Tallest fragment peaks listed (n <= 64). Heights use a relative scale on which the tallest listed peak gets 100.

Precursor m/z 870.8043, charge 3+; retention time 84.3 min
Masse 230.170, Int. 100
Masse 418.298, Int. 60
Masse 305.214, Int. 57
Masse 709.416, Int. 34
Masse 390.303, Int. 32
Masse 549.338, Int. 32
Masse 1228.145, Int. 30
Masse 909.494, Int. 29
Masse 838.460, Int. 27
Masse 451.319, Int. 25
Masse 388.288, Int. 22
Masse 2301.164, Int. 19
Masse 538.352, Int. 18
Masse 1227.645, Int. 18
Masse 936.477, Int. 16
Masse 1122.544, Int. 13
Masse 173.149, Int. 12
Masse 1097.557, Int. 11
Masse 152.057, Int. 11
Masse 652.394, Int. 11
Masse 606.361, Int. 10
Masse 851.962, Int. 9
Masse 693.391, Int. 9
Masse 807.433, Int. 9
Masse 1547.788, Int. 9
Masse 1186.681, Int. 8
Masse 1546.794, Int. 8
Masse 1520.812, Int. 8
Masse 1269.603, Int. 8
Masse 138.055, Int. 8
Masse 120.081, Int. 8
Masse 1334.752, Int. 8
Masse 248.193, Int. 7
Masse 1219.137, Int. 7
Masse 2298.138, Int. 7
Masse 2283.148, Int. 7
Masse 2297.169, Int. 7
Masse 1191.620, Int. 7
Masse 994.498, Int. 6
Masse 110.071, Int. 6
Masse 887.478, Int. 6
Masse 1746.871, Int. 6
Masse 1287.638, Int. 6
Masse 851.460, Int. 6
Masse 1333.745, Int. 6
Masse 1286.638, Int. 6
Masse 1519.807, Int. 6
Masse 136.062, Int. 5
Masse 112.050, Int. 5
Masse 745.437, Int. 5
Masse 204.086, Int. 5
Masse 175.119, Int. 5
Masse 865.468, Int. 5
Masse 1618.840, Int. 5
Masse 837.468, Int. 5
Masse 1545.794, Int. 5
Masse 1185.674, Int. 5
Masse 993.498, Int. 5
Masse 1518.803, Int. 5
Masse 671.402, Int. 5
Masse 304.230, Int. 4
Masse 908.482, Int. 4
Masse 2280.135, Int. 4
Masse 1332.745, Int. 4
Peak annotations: 120.08 -> imm F; 305.21 -> tag ion; 390.30 -> a1; 418.30 -> b1; 451.32 -> y1; 538.35 -> y2; 549.34 -> b2; 606.36 -> b3; 652.39 -> y3; 671.40 -> y7^2+; 693.39 -> b4; 709.42 -> y4; 807.43 -> b5; 838.46 -> y5; 851.46 -> b10^2+; 851.96 -> b10^2+ 13C; 908.48 -> a6; 909.49 -> y6; 936.48 -> b6; 993.50 -> b7; 1122.54 -> b8; 1269.60 -> b9
Likeliest peptide: (+304.21)-LMGSNEGEFK(+304.21)AEGNSK(+304.21) - 0.99
Modifications: a TMTpro tag on the N-terminus, a TMTpro tag on K10 and a TMTpro tag on K16; Formula: C94[13C]21H187N23[15N]6O36S; Monoisotopic mass: 2609.3941 Da; Precursor error: -1.2 ppm; Intensity explained: 50%; Cleavages seen: 15 of 15; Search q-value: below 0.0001; Source protein: Collagen alpha-1(III) chain (COL3A1, P02461); Position in protein: 1392-1407

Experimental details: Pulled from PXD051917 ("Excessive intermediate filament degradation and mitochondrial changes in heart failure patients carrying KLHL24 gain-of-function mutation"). The specimen is from Homo sapiens. Proteolysis: trypsin. Which instrument and fragmentation? Orbitrap Exploris 480 and HCD.